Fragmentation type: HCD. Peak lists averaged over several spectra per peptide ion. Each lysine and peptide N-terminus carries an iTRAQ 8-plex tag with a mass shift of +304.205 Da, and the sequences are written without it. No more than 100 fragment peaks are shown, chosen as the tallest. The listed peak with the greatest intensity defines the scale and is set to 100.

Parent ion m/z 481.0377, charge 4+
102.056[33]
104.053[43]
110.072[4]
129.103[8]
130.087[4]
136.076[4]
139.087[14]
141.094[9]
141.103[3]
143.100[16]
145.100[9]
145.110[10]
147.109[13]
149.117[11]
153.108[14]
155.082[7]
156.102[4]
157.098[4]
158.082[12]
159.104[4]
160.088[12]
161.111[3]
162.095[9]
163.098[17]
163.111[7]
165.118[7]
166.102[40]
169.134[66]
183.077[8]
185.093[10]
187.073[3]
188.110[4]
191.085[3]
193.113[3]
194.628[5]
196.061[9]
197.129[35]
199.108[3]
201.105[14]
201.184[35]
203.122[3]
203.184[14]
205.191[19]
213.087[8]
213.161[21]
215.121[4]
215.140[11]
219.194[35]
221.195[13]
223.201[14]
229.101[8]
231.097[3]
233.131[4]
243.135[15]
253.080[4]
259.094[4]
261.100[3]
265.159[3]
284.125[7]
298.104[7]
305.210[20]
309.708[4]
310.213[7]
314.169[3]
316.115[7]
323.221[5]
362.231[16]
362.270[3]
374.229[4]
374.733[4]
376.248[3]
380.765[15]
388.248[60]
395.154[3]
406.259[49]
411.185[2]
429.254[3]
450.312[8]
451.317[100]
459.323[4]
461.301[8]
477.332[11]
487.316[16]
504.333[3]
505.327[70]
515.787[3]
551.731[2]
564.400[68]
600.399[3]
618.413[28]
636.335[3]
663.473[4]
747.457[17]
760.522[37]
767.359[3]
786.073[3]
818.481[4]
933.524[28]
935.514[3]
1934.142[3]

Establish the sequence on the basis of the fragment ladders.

The precursor, m/z 481.0377 with charge state 4+, has neutral mass 1920.122 Da.

In the y series, reading runs from the C-terminus and begins at water plus a proton (19.018):
y1 451.317: +432.299 = K(+304.21)
y2 564.400: +113.083 = L/I
y3 663.473: +99.073 = V
y4 760.522: +97.049 = P
MH+ - last y ion: 1160.61 = a stretch that the mass alone does not identify

We read the b series from the N-terminus, starting from a proton (1.007):
b1 406.259: +405.252 = T with the terminal +304.21
b2 505.327: +99.068 = V
b3 618.413: +113.086 = L/I
b4 747.457: +129.044 = E
b5 818.481: +71.024 = A
b6 933.524: +115.043 = D

Given the precursor mass, the b ion at 933.524 and the y ion at 760.522 break bonds that are 228.09 apart: possibly M + P, or N + N

These steps get as far as TVLEAD{228.09}PVLK, leaving the gaps open. Each L may be isoleucine.

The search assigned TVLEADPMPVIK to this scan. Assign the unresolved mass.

Gap 228.09 -> PM (228.093)
Whole peptide: calculated 1920.122 Da, measured 1920.122.

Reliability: secure, 99%
Marked peaks: imm(E) at 102.06; imm(M) at 104.05; int. ADP at 284.13; int. EAD-H2O at 298.10; intact tag at 305.21; int. PVI at 310.21; int. LEA at 314.17; int. EAD at 316.12; y(4)++ at 380.77; b(1) at 406.26; y(1) at 451.32; a(2) at 477.33; b(2)-H2O at 487.32; b(2) at 505.33; y(2) at 564.40; b(3)-H2O at 600.40; b(3) at 618.41; y(3) at 663.47; b(4) at 747.46; y(4) at 760.52; b(5) at 818.48; b(6) at 933.52